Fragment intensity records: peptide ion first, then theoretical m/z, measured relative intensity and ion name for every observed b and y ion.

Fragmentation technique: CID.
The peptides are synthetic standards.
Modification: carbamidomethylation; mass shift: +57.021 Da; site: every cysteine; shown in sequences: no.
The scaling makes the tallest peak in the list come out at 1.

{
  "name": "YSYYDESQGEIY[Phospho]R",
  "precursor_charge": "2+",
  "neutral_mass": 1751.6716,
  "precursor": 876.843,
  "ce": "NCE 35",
  "mass_to_charge": [414.166, 418.149, 531.233, 577.229, 588.732, 660.275, 670.264, 692.256, 717.297, 751.795, 795.311, 821.299, 845.355, 908.331, 932.387, 1036.389, 1061.430, 1093.411, 1176.457, 1222.453, 1335.538, 1339.520, 1502.583, 1578.567],
  "int": [0.09, 0.40, 0.53, 0.08, 0.05, 0.06, 0.14, 0.26, 1.00, 0.63, 0.16, 0.21, 0.40, 0.06, 0.86, 0.28, 0.38, 0.08, 0.98, 0.21, 0.16, 0.61, 0.06, 0.08],
  "label": ["b3", "y2", "y3", "b4", "y9++", "y4", "y10++", "b5", "y5", "y11++", "y12++", "b6", "y6", "b7", "y7", "b8", "y8", "b9", "y9", "b10", "b11", "y10", "y11", "b12"]
}

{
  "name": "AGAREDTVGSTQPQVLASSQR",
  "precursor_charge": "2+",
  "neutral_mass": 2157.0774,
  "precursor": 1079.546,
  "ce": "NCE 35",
  "mass_to_charge": [356.204, 390.210, 477.242, 485.247, 523.249, 548.279, 587.278, 600.274, 661.363, 701.321, 760.431, 779.913, 800.390, 837.426, 841.429, 857.411, 888.490, 901.948, 928.461, 944.443, 979.998, 985.543, 1015.517, 1044.027, 1045.491, 1113.601, 1173.549, 1214.649, 1270.602, 1301.681, 1358.702, 1398.661, 1457.771, 1497.729, 1558.818, 1610.813, 1673.845, 1681.850, 1768.882, 1802.888, 1855.914, 1983.973],
  "int": [0.05, 0.03, 0.07, 0.03, 0.01, 0.08, 0.01, 0.97, 0.15, 0.05, 0.08, 0.02, 0.09, 0.01, 0.01, 0.08, 0.05, 0.03, 0.01, 0.07, 0.08, 0.60, 0.29, 0.10, 0.10, 0.11, 0.41, 0.08, 0.01, 0.12, 0.31, 0.05, 0.11, 0.10, 1.00, 0.08, 0.11, 0.07, 0.02, 0.07, 0.01, 0.08],
  "label": ["b4", "y3", "y4", "b5", "b11++", "y5", "b12++", "b6", "y6", "b7", "y7", "y15++", "b8", "y16++", "b17++", "b9", "y8", "y17++", "b19++", "b10", "y18++", "y9", "y19++", "y20++", "b11", "y10", "b12", "y11", "b13", "y12", "y13", "b14", "y14", "b15", "y15", "b16", "y16", "b17", "b18", "y17", "b19", "b20"]
}

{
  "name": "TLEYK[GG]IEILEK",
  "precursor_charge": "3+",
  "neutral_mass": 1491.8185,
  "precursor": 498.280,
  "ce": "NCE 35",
  "mass_to_charge": [147.113, 215.139, 251.665, 276.155, 316.187, 344.182, 372.729, 375.195, 389.239, 431.737, 502.324, 507.245, 552.800, 575.329, 609.342, 631.366, 639.851, 673.864, 696.393, 744.450, 749.383, 862.467, 986.588, 991.509],
  "int": [0.02, 0.27, 0.01, 0.07, 0.02, 0.09, 0.10, 0.09, 0.17, 0.15, 0.05, 0.06, 0.04, 0.26, 0.04, 1.00, 0.81, 0.05, 0.09, 0.19, 0.08, 0.04, 0.02, 0.02],
  "label": ["y1", "b2", "y4++", "y2", "y5++", "b3", "y6++", "b5++", "y3", "b6++", "y4", "b4", "b8++", "y8++", "b9++", "y5", "y9++", "b10++", "y10++", "y6", "b5", "b6", "y7", "b7"]
}

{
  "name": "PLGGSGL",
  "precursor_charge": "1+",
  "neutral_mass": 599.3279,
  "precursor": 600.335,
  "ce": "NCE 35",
  "mass_to_charge": [189.123, 211.144, 268.166, 276.155, 325.187, 333.177, 390.198, 412.219, 469.241, 503.282],
  "int": [0.05, 0.15, 0.43, 0.16, 0.45, 0.05, 0.96, 1.00, 0.34, 0.75],
  "label": ["y2", "b2", "b3", "y3", "b4", "y4", "y5", "b5", "b6", "y6"]
}

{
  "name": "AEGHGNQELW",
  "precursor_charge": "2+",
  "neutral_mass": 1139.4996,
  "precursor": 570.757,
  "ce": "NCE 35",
  "mass_to_charge": [201.087, 205.097, 318.181, 395.167, 412.170, 447.224, 452.189, 468.712, 694.290, 823.333, 936.417, 940.427],
  "int": [0.01, 0.30, 0.14, 0.02, 0.05, 0.04, 0.04, 0.37, 0.06, 0.22, 1.00, 0.03],
  "label": ["b2", "y1", "y2", "b4", "b8++", "y3", "b5", "b9++", "b7", "b8", "b9", "y8"]
}

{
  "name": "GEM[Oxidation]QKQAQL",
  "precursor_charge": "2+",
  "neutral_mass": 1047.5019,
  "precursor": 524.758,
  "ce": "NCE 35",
  "mass_to_charge": [260.160, 331.198, 334.107, 358.208, 395.182, 431.726, 459.256, 462.165, 496.247, 587.351, 590.260, 715.410, 718.319, 789.356, 862.445, 917.415],
  "int": [0.09, 0.04, 0.07, 0.01, 0.03, 0.29, 1.00, 0.06, 0.03, 0.08, 0.07, 0.06, 0.07, 0.31, 0.02, 0.03],
  "label": ["y2", "y3", "b3", "y6++", "b7++", "y7++", "y4", "b4", "y8++", "y5", "b5", "y6", "b6", "b7", "y7", "b8"]
}

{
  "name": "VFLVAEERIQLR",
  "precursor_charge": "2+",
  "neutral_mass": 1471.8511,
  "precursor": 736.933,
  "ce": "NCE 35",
  "mass_to_charge": [247.144, 288.203, 360.228, 407.748, 416.262, 459.297, 472.270, 507.788, 529.346, 530.334, 557.322, 593.335, 613.864, 649.877, 659.376, 685.447, 687.399, 788.419, 814.489, 943.532, 944.520, 1014.569, 1057.604, 1113.637, 1185.663, 1226.722, 1298.747],
  "int": [0.98, 0.15, 1.00, 1.00, 0.27, 0.20, 0.08, 0.20, 0.90, 0.30, 0.30, 0.08, 0.25, 0.10, 0.18, 0.98, 0.30, 0.12, 0.58, 0.18, 0.52, 0.25, 0.22, 0.12, 0.48, 0.05, 0.95],
  "label": ["b2", "y2", "b3", "y6++", "y3", "b4", "y7++", "y8++", "y4", "b5", "y9++", "b10++", "y10++", "b11++", "b6", "y5", "y11++", "b7", "y6", "y7", "b8", "y8", "b9", "y9", "b10", "y10", "b11"]
}

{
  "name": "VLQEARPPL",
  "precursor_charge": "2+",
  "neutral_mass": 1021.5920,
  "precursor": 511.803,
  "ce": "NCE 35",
  "mass_to_charge": [213.160, 229.155, 241.658, 326.207, 341.218, 341.698, 397.730, 405.727, 446.256, 462.269, 470.261, 482.309, 541.298, 553.346, 682.388, 697.399, 794.452, 810.447],
  "int": [0.14, 0.07, 0.03, 0.75, 0.16, 0.03, 0.06, 1.00, 0.04, 0.15, 0.15, 0.23, 0.09, 0.28, 0.43, 0.62, 0.02, 0.34],
  "label": ["b2", "y2", "y4++", "y3", "b3", "y6++", "b7++", "y7++", "b8++", "y8++", "b4", "y4", "b5", "y5", "y6", "b6", "b7", "y7"]
}

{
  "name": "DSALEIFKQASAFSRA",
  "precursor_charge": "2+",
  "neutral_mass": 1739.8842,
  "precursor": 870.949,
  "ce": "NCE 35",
  "mass_to_charge": [274.103, 333.188, 387.187, 452.742, 480.257, 483.262, 516.230, 516.772, 551.294, 552.290, 556.796, 613.338, 629.314, 631.325, 638.326, 677.859, 709.363, 734.401, 748.375, 769.920, 776.383, 813.436, 826.426, 837.421, 904.477, 965.516, 1032.536, 1103.573, 1112.585, 1190.605, 1225.669, 1261.642, 1354.711, 1408.711, 1467.795, 1495.743],
  "int": [0.03, 0.04, 0.07, 0.01, 0.14, 0.04, 0.22, 0.05, 0.13, 0.03, 0.01, 0.11, 0.15, 0.02, 0.34, 0.06, 0.49, 0.17, 0.12, 0.19, 0.16, 0.80, 0.24, 0.94, 0.03, 0.53, 0.18, 0.12, 1.00, 0.06, 0.38, 0.05, 0.23, 0.04, 0.04, 0.01],
  "label": ["b3", "y3", "b4", "b8++", "y4", "y9++", "b5", "b9++", "y5", "b10++", "y10++", "y11++", "b6", "b12++", "y6", "y12++", "y7", "y13++", "b14++", "y14++", "b7", "y15++", "b15++", "y8", "b8", "y9", "b9", "b10", "y10", "b11", "y11", "b12", "y12", "b13", "y13", "b14"]
}

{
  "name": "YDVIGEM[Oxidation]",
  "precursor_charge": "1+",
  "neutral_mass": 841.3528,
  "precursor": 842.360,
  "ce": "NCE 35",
  "mass_to_charge": [279.098, 295.096, 352.117, 378.166, 465.201, 491.250, 548.271, 564.270, 677.314, 679.297],
  "int": [0.03, 0.04, 0.26, 0.14, 0.40, 0.11, 0.05, 0.27, 1.00, 0.02],
  "label": ["b2", "y2", "y3", "b3", "y4", "b4", "b5", "y5", "b6", "y6"]
}

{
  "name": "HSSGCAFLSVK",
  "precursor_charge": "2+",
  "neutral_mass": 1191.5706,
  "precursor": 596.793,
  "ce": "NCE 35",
  "mass_to_charge": [225.098, 246.181, 300.613, 312.130, 333.213, 374.148, 430.690, 446.297, 474.206, 528.263, 529.182, 600.219, 664.403, 747.288, 824.433, 860.372, 881.455, 947.404, 968.487, 1046.472, 1055.519],
  "int": [0.28, 0.13, 0.01, 0.02, 0.14, 0.04, 0.04, 0.08, 0.04, 0.02, 0.04, 0.04, 0.05, 0.13, 0.05, 0.15, 0.34, 0.11, 1.00, 0.13, 0.68],
  "label": ["b2", "y2", "b6++", "b3", "y3", "b7++", "b8++", "y4", "b9++", "y10++", "b5", "b6", "y6", "b7", "y7", "b8", "y8", "b9", "y9", "b10", "y10"]
}

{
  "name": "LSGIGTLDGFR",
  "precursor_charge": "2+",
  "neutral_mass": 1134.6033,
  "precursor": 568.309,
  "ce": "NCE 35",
  "mass_to_charge": [175.119, 201.123, 258.145, 322.187, 371.229, 379.209, 383.198, 428.250, 439.740, 468.251, 494.236, 511.767, 529.298, 607.320, 642.382, 708.367, 757.409, 765.389, 878.473, 935.495, 961.499, 1022.527],
  "int": [0.03, 0.07, 0.09, 0.02, 0.17, 0.13, 0.02, 0.05, 0.03, 0.14, 0.20, 0.19, 0.06, 0.18, 0.04, 0.19, 0.07, 1.00, 0.05, 0.18, 0.02, 0.04],
  "label": ["y1", "b2", "b3", "y2", "b4", "y3", "y7++", "b5", "y8++", "y9++", "y4", "y10++", "b6", "y5", "b7", "y6", "b8", "y7", "y8", "y9", "b10", "y10"]
}

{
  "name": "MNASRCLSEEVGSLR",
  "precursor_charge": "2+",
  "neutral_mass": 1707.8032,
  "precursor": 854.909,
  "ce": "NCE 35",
  "mass_to_charge": [246.091, 288.203, 317.128, 375.235, 395.209, 404.160, 432.257, 438.725, 525.229, 531.325, 560.261, 589.750, 639.284, 653.333, 660.367, 667.795, 696.849, 711.311, 720.292, 732.367, 767.853, 789.410, 833.376, 876.442, 920.408, 989.526, 1049.450, 1149.557, 1178.493, 1277.561, 1334.583, 1421.615, 1534.699],
  "int": [0.03, 0.02, 0.03, 0.04, 0.01, 0.02, 0.18, 0.02, 0.02, 0.78, 0.24, 0.07, 0.04, 0.09, 0.65, 0.02, 0.07, 0.03, 0.07, 0.15, 0.03, 0.21, 0.22, 0.47, 0.22, 0.35, 0.63, 0.57, 1.00, 0.34, 0.13, 0.13, 0.29],
  "label": ["b2", "y2", "b3", "y3", "y7++", "b4", "y4", "y8++", "b9++", "y5", "b5", "b10++", "b11++", "y11++", "y6", "b12++", "y12++", "b13++", "b6", "y13++", "b14++", "y7", "b7", "y8", "b8", "y9", "b9", "y10", "b10", "b11", "b12", "b13", "b14"]
}